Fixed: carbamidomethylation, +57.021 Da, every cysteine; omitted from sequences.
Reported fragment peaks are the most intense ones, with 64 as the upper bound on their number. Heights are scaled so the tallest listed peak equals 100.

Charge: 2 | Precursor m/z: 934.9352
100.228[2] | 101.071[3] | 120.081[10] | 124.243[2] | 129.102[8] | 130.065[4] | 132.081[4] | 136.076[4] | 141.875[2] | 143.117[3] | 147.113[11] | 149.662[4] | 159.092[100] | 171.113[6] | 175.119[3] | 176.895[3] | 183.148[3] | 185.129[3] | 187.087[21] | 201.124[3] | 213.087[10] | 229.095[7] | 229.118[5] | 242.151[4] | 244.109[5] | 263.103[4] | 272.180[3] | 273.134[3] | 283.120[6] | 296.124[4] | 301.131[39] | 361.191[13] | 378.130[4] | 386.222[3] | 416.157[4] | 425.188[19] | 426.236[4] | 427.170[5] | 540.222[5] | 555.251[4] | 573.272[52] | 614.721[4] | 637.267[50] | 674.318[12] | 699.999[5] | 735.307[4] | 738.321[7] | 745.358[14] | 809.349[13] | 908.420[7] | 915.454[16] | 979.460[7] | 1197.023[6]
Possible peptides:
1. GGWLDFDVAVATPDMM[Oxidation]K (55%)
2. GGWLDFDVAVATPDM[Oxidation]MK (40%)
Source protein: Large ribosomal subunit protein uL1 (rplA, A0A0B7GTZ5)
Residues: 102-118
Identified fragments, taking the likeliest candidate: [(159.092, "imm W"), (573.272, "y5-CH4SO"), (637.267, "y5"), (301.131, "b3"), (425.188, "y3"), (745.358, "y7-CH4SO"), (809.349, "y7"), (361.191, "y3-CH4SO"), (674.318, "y6-CH4SO"), (147.113, "y1"), (120.081, "imm F"), (213.087, "PD internal"), (129.102, "y1-H2O"), (738.321, "y6"), (908.420, "y8"), (979.460, "y9"), (171.113, "VA internal"), (283.120, "b3-H2O"), (244.109, "GW internal"), (540.222, "y4"), (229.118, "LD internal"), (263.103, "DF internal"), (242.151, "AVA internal"), (378.130, "DFD internal"), (143.117, "VA-CO internal"), (201.124, "LD-CO internal"), (273.134, "a3")]

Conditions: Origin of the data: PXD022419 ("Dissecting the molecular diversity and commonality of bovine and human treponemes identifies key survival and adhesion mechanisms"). Experimental condition: material: cell pellet. Enzymatic digestion was performed using trypsin. These spectra were measured on Q Exactive.